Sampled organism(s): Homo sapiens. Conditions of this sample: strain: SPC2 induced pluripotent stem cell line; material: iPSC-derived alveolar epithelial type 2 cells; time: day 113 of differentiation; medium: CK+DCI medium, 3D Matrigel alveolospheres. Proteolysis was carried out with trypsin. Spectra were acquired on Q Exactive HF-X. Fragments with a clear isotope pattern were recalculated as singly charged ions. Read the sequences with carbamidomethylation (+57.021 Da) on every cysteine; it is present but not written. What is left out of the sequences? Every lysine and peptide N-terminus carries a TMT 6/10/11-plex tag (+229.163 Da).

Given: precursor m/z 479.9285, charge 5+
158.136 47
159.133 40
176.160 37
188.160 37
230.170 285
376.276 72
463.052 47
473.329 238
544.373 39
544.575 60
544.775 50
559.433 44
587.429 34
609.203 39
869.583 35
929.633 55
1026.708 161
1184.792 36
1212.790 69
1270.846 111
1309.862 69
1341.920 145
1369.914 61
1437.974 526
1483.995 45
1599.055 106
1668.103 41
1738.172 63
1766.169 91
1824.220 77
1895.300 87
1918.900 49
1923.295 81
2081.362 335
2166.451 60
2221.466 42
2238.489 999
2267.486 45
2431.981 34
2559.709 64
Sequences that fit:
* KAAKPSVPKVPK | confident, 99%
Mods: only the fixed ones | Precursor error: -0.1 ppm | Explained intensity: 34% | Bonds covered: 8 of 11 | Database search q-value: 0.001 | Protein's organism: Homo sapiens | Precursor neutral mass: 2394.606 Da | Order not fixed by the main ion series: A3-K4, P5-S6, P8-K9
Ions assigned:
230.170: cleaved tag
376.276: y1
473.329: y2
559.433: a1
587.429: b1
869.583: y10^2
1026.708: y5
1270.846: b6
1309.862: y8
1341.920: a7
1369.914: b7
1738.172: y10
1824.220: b9
1895.300: a10
1923.295: b10